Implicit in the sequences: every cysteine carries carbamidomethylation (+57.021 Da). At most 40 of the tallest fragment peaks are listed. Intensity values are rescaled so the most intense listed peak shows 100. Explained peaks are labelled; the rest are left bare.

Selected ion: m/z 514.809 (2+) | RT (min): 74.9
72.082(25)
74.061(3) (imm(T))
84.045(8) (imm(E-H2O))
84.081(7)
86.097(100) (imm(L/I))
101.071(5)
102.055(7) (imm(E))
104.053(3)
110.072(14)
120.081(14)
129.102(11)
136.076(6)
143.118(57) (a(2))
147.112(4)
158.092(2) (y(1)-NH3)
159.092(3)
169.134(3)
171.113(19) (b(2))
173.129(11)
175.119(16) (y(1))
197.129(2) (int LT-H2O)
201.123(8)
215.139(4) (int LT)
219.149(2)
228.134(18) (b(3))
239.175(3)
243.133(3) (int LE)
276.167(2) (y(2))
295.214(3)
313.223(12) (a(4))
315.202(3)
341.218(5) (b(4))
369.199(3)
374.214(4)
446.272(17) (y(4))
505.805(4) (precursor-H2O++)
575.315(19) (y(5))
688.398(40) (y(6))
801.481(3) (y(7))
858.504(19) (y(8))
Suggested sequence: GLGILEGLTR
Estimated probability: 0.99
Next best: nothing close
Calculated mass: 1027.6026 Da
Backbone bonds with an ion: 7 of 9
Measured neutral mass: 1027.603 Da

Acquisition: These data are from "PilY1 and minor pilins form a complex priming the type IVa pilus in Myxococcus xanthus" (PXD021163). The sample comes from Myxococcus xanthus DK 1622. Recorded for this sample: strain: DK1622 derivative. Digestion was done with trypsin. These spectra were measured on Q Exactive.